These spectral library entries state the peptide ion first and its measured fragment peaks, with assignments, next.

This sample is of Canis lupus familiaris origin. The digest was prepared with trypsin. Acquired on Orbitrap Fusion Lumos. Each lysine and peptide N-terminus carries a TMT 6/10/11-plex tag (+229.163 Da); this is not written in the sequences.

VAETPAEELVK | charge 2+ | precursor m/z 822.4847
[
1488.849  294
1486.844  100
1315.739  224 y10
1268.701  120 b10
1199.749  51
1169.634  150 b9
1115.660  76 y8
1090.698  50
1068.665  135
1062.844  45
1056.549  186 b8
1014.609  460 y7
998.564  44
927.509  121 b7
846.518  55 y5
813.478  101 p-H2O++
811.436  52
800.474  58
782.433  72
758.444  143
717.474  98 y4
639.339  70 int(PAEELV)
630.369  382 b4
602.374  94 a4
588.432  266 y3
558.311  92
547.295  75
544.370  74
540.270  82 int(PAEEL)
536.902  46
529.320  461 b3
501.326  58 a3
500.128  48
475.344  213 y2
473.331  194
429.268  60
427.184  80 int(PAEE)
400.277  196 b2
399.734  45
376.277  514 y1
329.239  364 b1
309.451  49
301.244  226 a1
298.139  63 int(PAE)
243.615  42
237.994  40
230.171  1000 whole tag
229.167  41
226.793  42
221.073  40
192.524  38
186.154  45
173.149  85
166.373  39
142.340  37
140.897  33
135.611  37
132.348  31
132.143  31
124.088  29
118.676  33
111.892  26
104.923  26
103.364  33
]
Posterior probability: 99%

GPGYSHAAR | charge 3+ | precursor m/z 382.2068
[
869.591  35
761.372  81 y7
704.350  50 y6
691.362  135 b5
673.352  94 b5-H2O
663.369  126 a5
645.116  37
604.331  307 b4
576.335  542 a4
566.812  35
541.285  257 y5
523.276  36 y5-H2O
454.253  287 y4
441.267  1000 b3
437.226  42 y4-NH3
429.714  66 y8++
413.272  419 a3
384.244  123 b2
376.276  60
339.997  33
321.020  40
317.194  679 y3
311.023  386
302.202  40
300.167  102 y3-NH3
298.003  70
296.135  104 int(SHA)
295.028  96
288.007  135
287.192  602 b1
287.175  32
282.157  43
279.009  229
278.124  35 int(SHA-H2O)
276.016  62
271.146  49 y5++
269.997  66
268.016  74
263.001  42
262.129  43
259.197  112 a1
254.002  80
248.181  60
246.156  214 y2
242.001  83
230.170  289 whole tag
229.130  83 y2-NH3
227.630  206 y4++
225.098  203 int(SH)
224.998  74
209.103  170 int(HA)
207.087  39 int(SH-H2O)
197.103  44 int(SH-CO)
181.108  73 int(HA-CO)
179.093  32
176.159  33
175.119  497 y1
158.092  156 y1-NH3
155.082  34 int(PG)
143.081  42 int(AA)
136.075  834 imm. Y
119.049  36
115.087  43 int(AA-CO)
110.071  683 imm. H
]
Posterior probability: 99%

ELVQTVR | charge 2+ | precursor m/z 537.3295
[
1055.643  167
918.537  1000
916.527  521
915.527  158
901.514  116
899.534  106 b6
881.531  59 b6-H2O
874.509  82
871.545  39 a6
844.489  175
800.471  474 b5
782.460  314 b5-H2O
772.477  89 a5
756.447  121
716.486  161
715.448  440 y6
699.424  659 b4
698.438  71
671.426  95 a4
617.419  126
602.362  151 y5
588.394  72
585.356  196
571.366  925 b3
543.371  96 a3
515.317  248
503.294  117 y4
489.360  103
486.267  80 y4-NH3
472.297  627 b2
469.239  35
468.258  34
466.297  121
457.297  122
444.302  95 a2
429.303  42
400.739  36
391.734  69
376.276  184
375.235  77 y3
359.213  408 b1
358.229  197 y6++
358.208  55 y3-NH3
350.216  81
331.218  152 a1
329.238  70
286.186  58
274.187  70 y2
257.161  150 y2-NH3
248.181  44
230.170  586 whole tag
228.134  39 int(VQ)
212.103  56
201.123  65 int(TV)
188.160  42
185.165  31
175.119  708 y1
173.149  80
173.128  56 int(TV-CO)
158.092  152 y1-NH3
142.097  33
116.071  32
115.087  32
101.071  49 imm. Q
]
Posterior probability: 99%

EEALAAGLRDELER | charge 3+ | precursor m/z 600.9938
[
1782.960  131
1646.851  1000
1643.846  281
1626.858  542 b13
1471.753  97
1384.727  444 b11
1356.730  183 a11
1255.684  224 b10
1139.603  76
1112.571  198 y10-NH3
1045.583  88
1041.534  149 y9-NH3
970.493  273 y8-NH3
927.481  73
871.473  226 b7
821.931  65
800.390  115 y6-NH3
799.934  308
786.409  134
749.409  189 b12++
743.413  329 b5
721.882  256 y13++
672.378  496 b4
661.314  183 y5
657.363  194 y12++
614.370  176
592.356  87
585.993  125
579.996  89
573.361  254
559.293  579 b3
546.289  221 y4
534.653  67
520.775  69 y9-H2O++
515.305  141
488.256  284 b2
487.310  78
472.316  219
446.739  102
441.776  81
417.246  154 y3
376.275  339
372.212  89
359.213  146 b1
343.254  132
330.128  67
310.695  64
290.238  94
285.194  75
251.572  63
249.142  77
248.181  81
240.604  68
230.170  776 whole tag
226.119  77
197.129  80
181.097  61
176.160  62
175.118  775 y1
173.149  82
158.092  81 y1-NH3
120.080  186
116.070  68
110.071  63
]
Posterior probability: 99%